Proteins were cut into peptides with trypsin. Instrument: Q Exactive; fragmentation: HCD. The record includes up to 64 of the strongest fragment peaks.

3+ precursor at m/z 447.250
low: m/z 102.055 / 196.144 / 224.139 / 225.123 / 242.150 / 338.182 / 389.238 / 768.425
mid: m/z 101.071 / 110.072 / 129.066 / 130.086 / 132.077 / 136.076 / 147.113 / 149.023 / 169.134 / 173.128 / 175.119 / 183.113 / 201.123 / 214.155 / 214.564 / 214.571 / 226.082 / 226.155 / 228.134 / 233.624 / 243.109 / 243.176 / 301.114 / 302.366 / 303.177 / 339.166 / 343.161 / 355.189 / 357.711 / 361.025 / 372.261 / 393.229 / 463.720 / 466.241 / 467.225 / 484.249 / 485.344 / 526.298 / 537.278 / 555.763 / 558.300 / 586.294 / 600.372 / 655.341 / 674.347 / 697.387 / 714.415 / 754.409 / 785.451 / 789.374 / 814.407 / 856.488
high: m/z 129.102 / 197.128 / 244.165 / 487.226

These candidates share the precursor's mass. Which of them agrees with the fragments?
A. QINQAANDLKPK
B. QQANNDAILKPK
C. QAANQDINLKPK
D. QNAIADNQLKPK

Answer: A
Per candidate, the matched b and y ions number 13 for A, 5 for B, 5 for C and 6 for D.

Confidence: confident
Matched peaks: 129.10 is y1-H2O, 244.17 is y2, 466.24 is b4-H2O, 714.42 is y6, 147.11 is y1, 214.16 is a2, 537.28 is b5-H2O, 600.37 is y5, 485.34 is y4, 130.09 is y1-NH3, 785.45 is y7, 372.26 is y3, 226.16 is y2-H2O, 343.16 is internal NDL, 484.25 is b4, 856.49 is y8, 301.11 is internal AND, 467.23 is b4-NH3, 357.71 is y6++, 101.07 is a1, 339.17 is b3-NH3, 393.23 is y7++, 697.39 is y6-NH3, 243.18 is y4++, 225.12 is b2-NH3, 338.18 is b3-H2O, 242.15 is b2, 224.14 is b2-H2O, 768.43 is y7-NH3